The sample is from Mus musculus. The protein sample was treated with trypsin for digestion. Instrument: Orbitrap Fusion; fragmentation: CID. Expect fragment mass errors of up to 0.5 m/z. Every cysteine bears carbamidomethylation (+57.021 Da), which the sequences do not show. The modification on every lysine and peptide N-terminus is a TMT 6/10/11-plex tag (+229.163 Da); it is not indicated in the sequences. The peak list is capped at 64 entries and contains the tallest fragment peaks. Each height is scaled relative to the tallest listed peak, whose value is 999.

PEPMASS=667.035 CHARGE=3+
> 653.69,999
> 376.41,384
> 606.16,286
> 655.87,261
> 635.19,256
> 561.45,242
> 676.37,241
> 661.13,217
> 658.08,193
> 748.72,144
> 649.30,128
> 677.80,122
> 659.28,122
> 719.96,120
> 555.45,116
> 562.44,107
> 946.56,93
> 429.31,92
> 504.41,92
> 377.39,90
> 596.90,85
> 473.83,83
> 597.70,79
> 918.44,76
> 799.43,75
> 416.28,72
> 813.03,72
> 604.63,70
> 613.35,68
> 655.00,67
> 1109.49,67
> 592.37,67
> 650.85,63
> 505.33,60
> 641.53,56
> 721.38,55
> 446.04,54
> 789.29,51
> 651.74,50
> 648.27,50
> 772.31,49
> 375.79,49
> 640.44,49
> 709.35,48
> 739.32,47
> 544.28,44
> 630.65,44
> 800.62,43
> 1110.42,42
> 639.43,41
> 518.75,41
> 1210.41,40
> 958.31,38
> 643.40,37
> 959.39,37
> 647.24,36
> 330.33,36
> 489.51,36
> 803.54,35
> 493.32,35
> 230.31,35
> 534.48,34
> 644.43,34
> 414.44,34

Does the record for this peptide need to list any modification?
No, nothing to report.

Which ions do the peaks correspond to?
376.41 is y(1) +K, 504.41 is y(2) +Q, 561.45 is y(3) +G, 676.37 is y(4) +D, 414.44 is b(2) +AL, 613.35 is b(4) +AQ, 799.43 is b(6) +GE, 946.56 is b(7) +F, 473.83 is b(7)++, 555.45 is b(8)++ +Y, 606.16 is b(9)++ +T, 719.96 is b(11)++ +LD, 748.72 is b(12)++ +G, 596.90 is b(9)-H2O++, 653.69 is b(10)-H2O++, 803.54 is b(13)-H2O++, 661.13 is precursor-H2O+++, 377.39 is y(1) isotope, 562.44 is y(3) isotope, 800.62 is b(6) isotope

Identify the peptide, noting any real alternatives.
ALAQGEFYTLDGQK [0.99]

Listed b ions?
b2, b4, b6, b7, b8, b9, b11 and b12.

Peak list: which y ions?
y1, y2, y3 and y4.

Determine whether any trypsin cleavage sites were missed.
None present.